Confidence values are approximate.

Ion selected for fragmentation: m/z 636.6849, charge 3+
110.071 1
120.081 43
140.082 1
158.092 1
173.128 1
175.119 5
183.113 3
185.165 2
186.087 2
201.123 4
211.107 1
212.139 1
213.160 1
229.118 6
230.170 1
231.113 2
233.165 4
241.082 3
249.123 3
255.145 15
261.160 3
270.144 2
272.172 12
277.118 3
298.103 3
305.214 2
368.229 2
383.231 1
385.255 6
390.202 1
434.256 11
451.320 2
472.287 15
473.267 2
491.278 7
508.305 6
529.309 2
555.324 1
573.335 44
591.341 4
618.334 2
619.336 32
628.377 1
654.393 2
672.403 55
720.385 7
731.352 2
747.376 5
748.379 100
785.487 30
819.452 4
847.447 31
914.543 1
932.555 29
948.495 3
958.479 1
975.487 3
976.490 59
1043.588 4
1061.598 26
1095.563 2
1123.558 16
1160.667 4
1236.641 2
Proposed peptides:
- [TMTpro]-EGQEVEFLVTSLPR (0.99)
Modifications: a TMTpro tag on the N-terminus | Monoisotopic mass: 1907.0325 Da | Error: +0.2 ppm | Explained intensity: 95% | Backbone bonds with an ion: 13 of 13 | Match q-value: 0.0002 | Organism: Rattus norvegicus | Observed mass: 1907.033 Da | Stretches of unproven order: none
Ions assigned: Imm-F = 120.081, y1-17 = 158.092, int VT-28 = 173.128, y1 = 175.119, int VT-18 = 183.113, int LV-28 = 185.165, int GQ = 186.087, int VT = 201.123, int EV-18 = 211.107, int LV = 213.160, int EV = 229.118, int FL-28 = 233.165, int EF-28 = 249.123, y2-17 = 255.145, int FL = 261.160, y2 = 272.172, int EF = 277.118, intact tag = 305.214, y3-17 = 368.229, y3 = 385.255, int EFL = 390.202, b1 = 434.256, y4 = 472.287, b2-18 = 473.267, b2 = 491.278, y5-18 = 555.324, y5 = 573.335, a3 = 591.341, b3 = 619.336, y6-18 = 654.393, y6 = 672.403, a4 = 720.385, b4-17 = 731.352, b4 = 748.379, y7 = 785.487, a5 = 819.452, b5 = 847.447, y8-18 = 914.543, y8 = 932.555, a6 = 948.495, b6-18 = 958.479, b6 = 976.490, y9-18 = 1043.588, y9 = 1061.598, a7 = 1095.563, b7 = 1123.558, y10 = 1160.667, b8 = 1236.641

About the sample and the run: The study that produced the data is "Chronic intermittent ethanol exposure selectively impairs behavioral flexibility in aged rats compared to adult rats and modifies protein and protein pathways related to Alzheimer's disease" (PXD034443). The analysed material came from Rattus norvegicus. Sample details: material: hippocampus; time: aged (70 weeks old at start); tmt mix: ethanol gavage and water gavage rats; fraction: 21. Digest: trypsin. MS used: Q Exactive HF.